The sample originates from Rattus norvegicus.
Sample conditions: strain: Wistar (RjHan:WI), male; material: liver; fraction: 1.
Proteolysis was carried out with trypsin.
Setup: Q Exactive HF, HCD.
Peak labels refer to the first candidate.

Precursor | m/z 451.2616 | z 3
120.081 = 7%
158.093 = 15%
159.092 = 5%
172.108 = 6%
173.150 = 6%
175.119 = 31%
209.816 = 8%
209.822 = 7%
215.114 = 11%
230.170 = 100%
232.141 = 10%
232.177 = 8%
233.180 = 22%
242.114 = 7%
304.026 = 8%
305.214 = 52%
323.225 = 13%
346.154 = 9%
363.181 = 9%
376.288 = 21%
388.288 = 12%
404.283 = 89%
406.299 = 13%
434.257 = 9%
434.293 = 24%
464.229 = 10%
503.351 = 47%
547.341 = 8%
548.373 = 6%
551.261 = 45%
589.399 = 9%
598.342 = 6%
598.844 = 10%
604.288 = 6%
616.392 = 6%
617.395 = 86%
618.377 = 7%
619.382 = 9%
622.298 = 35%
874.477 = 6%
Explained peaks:
175.119: y1+
232.141: y2+
363.181: y3+
464.229: y4+
551.261: y5+
622.298: y6+
404.283: b1+
503.351: b2+
617.395: b3+
158.093: y1-NH3+
215.114: y2-NH3+
346.154: y3-NH3+
604.288: y6-H2O+
376.288: a1+
589.399: a3+
305.214: cleaved tag
Assignment: [TMTpro]-VVNIASTMGR - 99%
Formula: C51[13C]7H103N15[15N]2O17S
Cleavages seen: 9 of 9
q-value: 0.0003
Source protein: Retinol dehydrogenase 7 (Rdh7, P55006)
Protein positions: 159-168
Precursor neutral mass: 1350.763 Da